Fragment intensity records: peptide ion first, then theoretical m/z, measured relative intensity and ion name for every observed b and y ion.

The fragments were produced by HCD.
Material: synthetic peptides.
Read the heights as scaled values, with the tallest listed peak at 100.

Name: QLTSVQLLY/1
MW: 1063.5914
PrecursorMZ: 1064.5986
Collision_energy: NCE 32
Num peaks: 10
182.081 4 y1+
242.150 100 b2+
295.165 15 y2+
343.198 37 b3+
430.230 19 b4+
529.298 51 b5+
536.308 9 y4+
657.357 33 b6+
770.441 27 b7+
883.525 10 b8+

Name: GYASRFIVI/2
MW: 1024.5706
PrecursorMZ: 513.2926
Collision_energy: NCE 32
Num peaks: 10
132.102 38 y1+
221.092 23 b2+
231.170 38 y2+
341.669 3 b6++
535.262 13 b5+
682.331 31 b6+
734.456 33 y6+
795.415 80 b7+
805.493 100 y7+
894.483 39 b8+

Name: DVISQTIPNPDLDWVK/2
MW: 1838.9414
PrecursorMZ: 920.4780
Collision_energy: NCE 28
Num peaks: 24
147.113 2 y1+
215.103 12 b2+
246.181 2 y2+
328.187 10 b3+
415.219 4 b4+
432.261 3 y3+
542.277 1 y9++
543.277 2 b5+
547.287 4 y4+
598.819 1 y10++
644.325 11 b6+
660.372 4 y5+
713.372 1 y12++
757.409 4 b7+
775.398 1 y6+
872.451 11 y7+
986.494 3 y8+
1065.557 1 b10+
1083.547 100 y9+
1196.631 11 y10+
1297.679 12 y11+
1408.695 2 b13+
1425.737 1 y12+
1512.769 4 y13+

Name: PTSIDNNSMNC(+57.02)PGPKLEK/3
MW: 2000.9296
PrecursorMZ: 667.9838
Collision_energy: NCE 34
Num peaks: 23
147.113 43 y1+
199.108 27 b2+
276.155 14 y2+
286.140 11 b3+
384.734 9 y7++
389.239 11 y3+
464.750 7 y8++
514.251 19 b5+
521.771 8 y9++
587.291 10 y10++
614.387 15 y5+
628.294 7 b6+
671.409 24 y6+
742.337 10 b7+
768.461 100 y7+
802.364 10 y14++
829.369 8 b8+
902.422 18 y16++
928.492 17 y8+
952.946 12 y17++
1042.535 31 y9+
1173.575 13 y10+
1260.608 10 y11+

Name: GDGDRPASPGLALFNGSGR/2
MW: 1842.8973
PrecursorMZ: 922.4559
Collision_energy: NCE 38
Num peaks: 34
173.056 5 b2+
175.119 14 y1+
230.077 3 b3+
232.140 3 y2+
319.172 1 y3+
345.104 3 b4+
376.194 8 y4+
455.704 1 b10++
490.237 6 y5+
501.205 24 b5+
512.246 3 b11++
544.796 2 y11++
547.765 6 b12++
598.258 6 b6+
637.305 9 y6+
672.357 1 y14++
750.408 60 y15++
756.327 7 b8+
807.921 1 y16++
821.426 10 y8+
836.432 100 y17++
910.401 5 b10+
934.510 2 y9+
991.532 7 y10+
1023.485 5 b11+
1088.585 39 y11+
1094.522 13 b12+
1175.617 12 y12+
1207.607 6 b13+
1246.654 7 y13+
1343.707 43 y14+
1354.675 2 b14+
1468.718 2 b15+
1669.793 1 b18+

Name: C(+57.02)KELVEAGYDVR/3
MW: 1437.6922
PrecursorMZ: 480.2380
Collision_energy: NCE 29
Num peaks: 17
175.119 18 y1+
274.187 89 y2+
276.642 6 y4++
289.133 6 b2+
305.153 3 y5++
340.672 6 y6++
380.189 8 b6++
389.214 43 y3+
418.175 11 b3+
531.260 47 b4+
552.278 27 y4+
609.299 100 y5+
630.328 28 b5+
680.336 74 y6+
759.371 15 b6+
809.379 38 y7+
887.429 3 b8+

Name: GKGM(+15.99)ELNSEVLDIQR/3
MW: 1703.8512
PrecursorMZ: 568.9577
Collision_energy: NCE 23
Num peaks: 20
175.119 6 y1+
186.124 5 b2+
303.178 7 y2+
322.690 21 y5++
372.224 12 y6++
373.679 2 b7++
416.262 19 y3+
417.195 7 b8++
481.716 22 b9++
531.289 79 y4+
587.792 7 b11++
632.307 6 b6+
644.373 100 y5+
743.441 45 y6+
746.350 10 b7+
833.382 9 b8+
872.484 5 y7+
959.516 3 y8+
962.425 28 b9+
1061.493 19 b10+

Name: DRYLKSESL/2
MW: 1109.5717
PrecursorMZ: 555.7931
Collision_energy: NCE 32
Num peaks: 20
132.102 27 y1+
219.134 83 y2+
272.135 17 b2+
338.692 1 b5++
338.697 1 y6++
348.177 3 y3+
382.208 21 b6++
435.199 18 b3+
435.209 18 y4+
446.730 52 b7++
490.246 47 b8++
498.280 63 y8++
548.283 87 b4+
563.304 15 y5+
676.378 100 b5+
676.388 100 y6+
763.410 23 b6+
839.451 5 y7+
892.452 39 b7+
979.484 4 b8+

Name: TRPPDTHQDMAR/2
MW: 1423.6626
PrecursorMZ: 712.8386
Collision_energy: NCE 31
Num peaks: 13
175.119 24 y1+
246.156 5 y2+
258.156 45 b2+
377.197 54 y3+
524.744 25 b9++
535.738 6 y9++
567.289 48 b5+
584.264 69 y10++
590.264 6 b10++
858.389 43 y7+
973.416 6 y8+
1048.481 45 b9+
1167.521 100 y10+

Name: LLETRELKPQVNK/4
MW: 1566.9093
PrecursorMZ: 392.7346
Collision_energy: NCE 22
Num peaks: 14
147.113 2 y1+
227.175 5 b2+
261.156 1 y2+
293.171 3 y5++
356.218 1 b3+
360.224 1 y3+
404.907 8 y10+++
413.761 2 y7++
447.921 82 y11+++
485.616 100 y12+++
488.283 1 y4+
585.336 4 y5+
606.857 2 y10++
742.409 1 b6+

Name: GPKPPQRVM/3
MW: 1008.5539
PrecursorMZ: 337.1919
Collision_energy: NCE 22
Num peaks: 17
150.058 11 y1+
155.081 18 b2+
249.127 3 y2+
283.176 11 b3+
303.174 3 b6++
315.673 6 y5++
364.200 54 y6++
380.229 30 b4+
381.224 23 b7++
405.228 33 y3+
428.247 100 y7++
430.759 16 b8++
476.773 17 y8++
477.282 11 b5+
533.286 33 y4+
630.339 27 y5+
727.392 28 y6+

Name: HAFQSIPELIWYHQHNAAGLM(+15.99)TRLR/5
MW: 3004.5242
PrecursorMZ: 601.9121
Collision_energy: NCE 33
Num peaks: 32
175.119 16 y1+
209.103 40 b2+
242.619 9 b4++
286.135 13 b5++
288.203 3 y2+
356.172 22 b3+
391.203 4 b7++
419.228 3 y11+++
431.750 4 y7++
467.269 5 y8++
484.230 37 b4+
507.600 27 y13+++
559.809 15 y10++
561.955 14 y14+++
571.262 100 b5+
584.295 6 b14+++
623.981 50 y15+++
628.338 28 y11++
661.676 37 y16+++
684.346 40 b6+
692.367 29 y12++
699.371 39 y17+++
742.385 24 y18+++
743.380 9 b12++
760.897 43 y13++
774.736 45 y19+++
842.428 36 y14++
910.442 15 b8+
935.468 48 y15++
992.010 12 y16++
1023.526 9 b9+
1048.552 10 y17++